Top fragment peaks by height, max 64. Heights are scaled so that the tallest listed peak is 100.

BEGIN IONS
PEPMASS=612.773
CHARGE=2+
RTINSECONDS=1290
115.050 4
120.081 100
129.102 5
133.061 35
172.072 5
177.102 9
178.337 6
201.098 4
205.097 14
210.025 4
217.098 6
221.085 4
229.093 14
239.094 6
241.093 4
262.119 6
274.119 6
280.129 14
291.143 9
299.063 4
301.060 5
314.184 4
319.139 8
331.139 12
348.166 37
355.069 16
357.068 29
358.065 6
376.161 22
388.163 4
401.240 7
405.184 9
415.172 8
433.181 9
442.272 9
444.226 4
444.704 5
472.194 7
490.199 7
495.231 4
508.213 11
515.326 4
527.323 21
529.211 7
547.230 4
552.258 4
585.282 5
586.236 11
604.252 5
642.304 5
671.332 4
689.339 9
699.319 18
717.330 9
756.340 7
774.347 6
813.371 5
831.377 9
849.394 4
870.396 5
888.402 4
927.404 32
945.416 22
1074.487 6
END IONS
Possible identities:
1) GGGGFGGGGIGGGGFGG (99%)
Elemental formula: C52H73N17O18
Explained intensity: 71%
Bond coverage: 14 of 16
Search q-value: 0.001
Cleavage: one end was not made by the enzyme
Labelled peaks: 115.05 -> b2, 120.08 -> F immonium, 133.06 -> y2, 172.07 -> b3, 177.10 -> GF-CO internal, 201.10 -> a4, 205.10 -> GF internal, 229.09 -> b4, 262.12 -> y3-H2O, 280.13 -> y3, 319.14 -> y4-H2O, 348.17 -> a5, 376.16 -> b5, 405.18 -> a6, 415.17 -> b6-H2O, 433.18 -> b6, 472.19 -> b7-H2O, 490.20 -> b7, 508.21 -> y7, 529.21 -> b8-H2O, 547.23 -> b8, 586.24 -> b9-H2O, 604.25 -> b9, 689.34 -> a10, 699.32 -> b10-H2O, 717.33 -> b10, 756.34 -> b11-H2O, 774.35 -> b11, 813.37 -> b12-H2O, 831.38 -> b12, 849.39 -> y12, 870.40 -> b13-H2O, 888.40 -> b13, 927.40 -> b14-H2O, 945.42 -> b14, 1074.49 -> b15-H2O

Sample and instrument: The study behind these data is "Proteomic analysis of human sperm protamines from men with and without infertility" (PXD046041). Sample source (organism): Homo sapiens. Experimental condition: material: sperm; extract: acid-extracted protamines, gel bands of protamine 1 and 2. The protease used was chymotrypsin. The measurements were made on Orbitrap Fusion Lumos.